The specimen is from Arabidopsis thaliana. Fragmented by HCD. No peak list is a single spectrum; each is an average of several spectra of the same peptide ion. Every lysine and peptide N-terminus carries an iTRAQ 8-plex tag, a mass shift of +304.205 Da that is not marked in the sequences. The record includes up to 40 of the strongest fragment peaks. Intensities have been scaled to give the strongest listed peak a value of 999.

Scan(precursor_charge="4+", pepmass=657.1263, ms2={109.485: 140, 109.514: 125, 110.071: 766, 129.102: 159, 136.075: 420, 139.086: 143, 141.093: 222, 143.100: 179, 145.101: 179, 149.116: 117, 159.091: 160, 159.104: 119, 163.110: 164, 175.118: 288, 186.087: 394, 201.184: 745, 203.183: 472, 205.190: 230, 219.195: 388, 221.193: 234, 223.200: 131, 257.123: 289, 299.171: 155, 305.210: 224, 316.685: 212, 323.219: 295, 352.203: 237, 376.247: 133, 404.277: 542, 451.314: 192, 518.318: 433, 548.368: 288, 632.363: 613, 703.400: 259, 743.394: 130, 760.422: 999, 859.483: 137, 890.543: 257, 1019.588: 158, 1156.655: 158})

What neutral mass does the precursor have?
The calculation (m/z − 1.00728) × 4 returns 2624.476 Da.

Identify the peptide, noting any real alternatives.
VNNAGVANALIQHEWRPK, 0.99

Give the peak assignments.
* 110.07 = immonium H
* 159.09 = immonium W
* 186.09 = int. NA
* 257.12 = int. ANA
* 299.17 = int. NAL
* 305.21 = tag ion
* 404.28 = b(1)
* 451.31 = y(1)
* 518.32 = b(2)
* 548.37 = y(2)
* 632.36 = b(3)
* 703.40 = b(4)
* 743.39 = b(5)-NH3
* 760.42 = b(5)
* 859.48 = b(6)
* 890.54 = y(4)
* 1019.59 = y(5)
* 1156.66 = y(6)

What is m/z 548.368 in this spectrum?
The peak at m/z 548.368 is the ion y(2), which here means the last 2 residues (PK), charge 1+.

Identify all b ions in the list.
b1, b2, b3, b4, b5 and b6.

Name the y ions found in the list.
y1, y2, y4, y5 and y6.